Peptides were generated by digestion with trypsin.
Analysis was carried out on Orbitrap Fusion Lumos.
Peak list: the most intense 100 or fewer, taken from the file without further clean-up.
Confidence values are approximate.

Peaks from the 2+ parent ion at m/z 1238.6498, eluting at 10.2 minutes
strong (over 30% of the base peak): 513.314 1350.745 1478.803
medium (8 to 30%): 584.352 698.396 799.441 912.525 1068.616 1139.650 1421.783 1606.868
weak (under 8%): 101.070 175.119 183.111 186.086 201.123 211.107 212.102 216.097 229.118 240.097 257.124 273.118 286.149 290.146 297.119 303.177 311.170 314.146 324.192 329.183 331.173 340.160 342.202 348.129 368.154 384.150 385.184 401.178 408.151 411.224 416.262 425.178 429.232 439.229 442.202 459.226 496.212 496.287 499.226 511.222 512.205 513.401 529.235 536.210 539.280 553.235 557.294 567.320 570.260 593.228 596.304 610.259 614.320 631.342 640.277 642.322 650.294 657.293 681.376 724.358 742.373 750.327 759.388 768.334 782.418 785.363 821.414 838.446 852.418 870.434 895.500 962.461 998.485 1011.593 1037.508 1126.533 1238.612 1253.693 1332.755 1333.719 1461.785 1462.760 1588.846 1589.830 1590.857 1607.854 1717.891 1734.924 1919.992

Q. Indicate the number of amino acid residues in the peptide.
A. Residues: 24.

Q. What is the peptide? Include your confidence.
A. EVLSQGQQQGAPNAGVITNAPLQR
Match confidence: 99%

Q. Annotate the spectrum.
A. 175.119: y1, 303.177: y2, 416.262: y3, 513.314: y4, 584.352: y5, 698.396: y6, 799.441: y7, 912.525: y8, 1011.593: y9, 1068.616: y10, 1139.650: y11, 1253.693: y12, 1350.745: y13, 1421.783: y14, 1478.803: y15, 1606.868: y16, 1734.924: y17, 1919.992: y19, 229.118: b2, 342.202: b3, 429.232: b4, 557.294: b5, 614.320: b6, 742.373: b7, 870.434: b8, 998.485: b9, 286.149: y2-NH3, 496.287: y4-NH3, 567.320: y5-NH3, 782.418: y7-NH3, 895.500: y8-NH3, 1333.719: y13-NH3, 1461.785: y15-NH3, 1588.846: y16-H2O, 1589.830: y16-NH3, 1717.891: y17-NH3, 211.107: b2-H2O, 324.192: b3-H2O, 411.224: b4-H2O, 539.280: b5-H2O, 596.304: b6-H2O, 724.358: b7-H2O, 852.418: b8-H2O, 1037.508: b10-H2O, 201.123: a2, 186.086: int. QG, 212.102: int. PN, 216.097: int. SQ, 257.124: int. QQ, 273.118: int. SQG, 311.170: int. LSQ-H2O, 314.146: int. QGQ, 329.183: int. LSQ, 340.160: int. GAPN, 385.184: int. QQQ, 401.178: int. SQGQ, 439.229: int. PNAGV, 442.202: int. QGQQ, 101.070: imm Q